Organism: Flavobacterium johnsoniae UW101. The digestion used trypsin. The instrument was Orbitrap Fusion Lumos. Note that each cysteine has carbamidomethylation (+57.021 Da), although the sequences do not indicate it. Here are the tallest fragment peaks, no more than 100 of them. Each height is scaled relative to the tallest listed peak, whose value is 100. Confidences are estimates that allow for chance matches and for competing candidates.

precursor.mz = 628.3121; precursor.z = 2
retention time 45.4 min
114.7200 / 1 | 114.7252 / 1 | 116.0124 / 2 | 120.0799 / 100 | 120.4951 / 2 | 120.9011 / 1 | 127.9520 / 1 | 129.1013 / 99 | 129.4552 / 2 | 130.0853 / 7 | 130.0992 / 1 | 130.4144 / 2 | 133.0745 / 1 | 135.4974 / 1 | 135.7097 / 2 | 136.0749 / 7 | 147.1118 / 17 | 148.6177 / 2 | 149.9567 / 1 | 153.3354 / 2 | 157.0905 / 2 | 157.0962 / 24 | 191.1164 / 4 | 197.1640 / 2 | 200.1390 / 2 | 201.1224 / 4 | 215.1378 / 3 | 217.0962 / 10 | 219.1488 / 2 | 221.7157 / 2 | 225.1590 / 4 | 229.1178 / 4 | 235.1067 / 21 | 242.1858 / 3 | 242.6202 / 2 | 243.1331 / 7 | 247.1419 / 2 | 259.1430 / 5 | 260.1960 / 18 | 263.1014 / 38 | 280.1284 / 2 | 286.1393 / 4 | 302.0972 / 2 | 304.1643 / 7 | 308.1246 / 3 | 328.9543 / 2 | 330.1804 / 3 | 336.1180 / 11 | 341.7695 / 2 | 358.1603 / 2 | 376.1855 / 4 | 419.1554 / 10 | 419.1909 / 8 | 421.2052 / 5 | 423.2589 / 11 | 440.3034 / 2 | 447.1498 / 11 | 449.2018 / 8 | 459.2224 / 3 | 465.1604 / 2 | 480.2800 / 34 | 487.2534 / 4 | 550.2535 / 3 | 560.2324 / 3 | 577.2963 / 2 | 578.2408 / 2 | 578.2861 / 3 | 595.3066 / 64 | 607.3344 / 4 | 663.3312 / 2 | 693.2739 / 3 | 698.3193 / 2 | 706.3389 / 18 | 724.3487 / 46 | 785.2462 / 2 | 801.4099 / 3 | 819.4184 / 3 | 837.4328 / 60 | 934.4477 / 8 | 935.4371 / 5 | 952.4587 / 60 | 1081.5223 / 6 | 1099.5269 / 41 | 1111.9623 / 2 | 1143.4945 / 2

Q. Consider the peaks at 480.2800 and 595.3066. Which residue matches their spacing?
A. It works out to 115.0266, which fits asparagine (N) with deamidation (residue mass 115.0269).

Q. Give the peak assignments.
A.
mz,ion
147.1118,y1+ +K
260.1960,y2+ +L
423.2589,y3+ +Y
480.2800,y4+ +G
595.3066,y5+ +N[Deamidated]
724.3487,y6+ +E
837.4328,y7+ +L
952.4587,y8+ +D
1099.5269,y9+ +F
157.0962,b2+ +GV
304.1643,b3+ +F
419.1909,b4+ +D
130.0853,y1-NH3+
242.1858,y2-H2O+
578.2861,y5-NH3+
706.3389,y6-H2O+
819.4184,y7-H2O+
934.4477,y8-H2O+
935.4371,y8-NH3+
1081.5223,y9-H2O+
129.1013,a2+
201.1224,DL-CO internal
215.1378,LE-CO internal
219.1488,VF-CO internal
229.1178,DL internal
235.1067,FD-CO internal
243.1331,LE internal
247.1419,VF internal
263.1014,FD internal
302.0972,EN[Deamidated]G internal
336.1180,N[Deamidated]GY internal
358.1603,DLE internal
376.1855,FDL internal
449.2018,N[Deamidated]GYL internal
465.1604,EN[Deamidated]GY internal
120.0799,imm(F)
136.0749,imm(Y)

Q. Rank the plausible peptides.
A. GVFDLEN[Deamidated]GYLK
P(correct): 99%

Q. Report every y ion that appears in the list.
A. y1, y2, y3, y4, y5, y6, y7, y8 and y9.

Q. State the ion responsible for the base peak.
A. m/z 120.0799 corresponds to imm(F), i.e. the immonium ion of phenylalanine.

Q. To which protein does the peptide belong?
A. AsmA family protein (Fjoh_1548, A5FJN3), residues 441 to 451.

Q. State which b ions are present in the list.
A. b2, b3 and b4.